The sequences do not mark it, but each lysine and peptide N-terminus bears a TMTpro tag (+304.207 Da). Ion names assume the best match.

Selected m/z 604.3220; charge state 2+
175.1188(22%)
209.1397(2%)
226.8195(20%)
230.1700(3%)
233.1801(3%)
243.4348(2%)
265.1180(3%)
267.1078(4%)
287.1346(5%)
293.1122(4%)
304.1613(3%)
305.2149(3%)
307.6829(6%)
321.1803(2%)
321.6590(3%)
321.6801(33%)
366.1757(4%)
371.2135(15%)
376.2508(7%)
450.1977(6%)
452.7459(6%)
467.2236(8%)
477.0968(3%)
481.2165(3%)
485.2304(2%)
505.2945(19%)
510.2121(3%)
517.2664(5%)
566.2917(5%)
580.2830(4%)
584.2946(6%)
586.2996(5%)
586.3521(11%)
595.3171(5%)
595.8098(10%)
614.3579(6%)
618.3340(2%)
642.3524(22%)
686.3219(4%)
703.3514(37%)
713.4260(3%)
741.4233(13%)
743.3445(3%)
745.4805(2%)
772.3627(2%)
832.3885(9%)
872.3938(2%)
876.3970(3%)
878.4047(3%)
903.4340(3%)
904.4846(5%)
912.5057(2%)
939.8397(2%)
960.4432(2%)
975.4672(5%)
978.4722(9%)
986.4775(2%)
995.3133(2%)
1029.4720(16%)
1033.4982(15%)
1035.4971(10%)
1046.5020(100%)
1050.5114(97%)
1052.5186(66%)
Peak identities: 703.3514 is y5, 642.3524 is b3, 175.1188 is y1, 505.2945 is b2, 371.2135 is b4 2+, 741.4233 is b4, 595.8098 is precursor-NH3 2+, 832.3885 is y6, 467.2236 is y3, 376.2508 is b1, 450.1977 is y3-NH3, 452.7459 is b5 2+, 614.3579 is a3, 566.2917 is y4, 595.3171 is precursor-H2O 2+, 517.2664 is b6 2+, 904.4846 is b5, 287.1346 is y2-NH3, 686.3219 is y5-NH3, 366.1757 is internal EHV, 305.2149 is tag ion, 304.1613 is y2, 713.4260 is a4
Rank 1: AEHVYER, 0.99
Error: -1.9 ppm
Matched intensity: 32%
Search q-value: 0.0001
Organism: Bdellovibrio bacteriovorus
Neutral mass: 1206.629 Da

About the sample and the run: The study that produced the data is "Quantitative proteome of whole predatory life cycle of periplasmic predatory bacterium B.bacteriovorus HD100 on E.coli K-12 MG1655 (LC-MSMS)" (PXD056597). The sample under study is from Bdellovibrio bacteriovorus HD100. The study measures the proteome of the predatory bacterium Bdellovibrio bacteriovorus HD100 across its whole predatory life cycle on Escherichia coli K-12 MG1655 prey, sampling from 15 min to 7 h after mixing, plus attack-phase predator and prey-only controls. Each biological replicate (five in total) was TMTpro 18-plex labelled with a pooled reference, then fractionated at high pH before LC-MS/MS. Sample details: strain: HD100 and K-12 MG1655; material: cell pellet; genotype: wild type; medium: Ca/HEPES buffer. Digestion protease: trypsin. Data were collected on Orbitrap Fusion Lumos.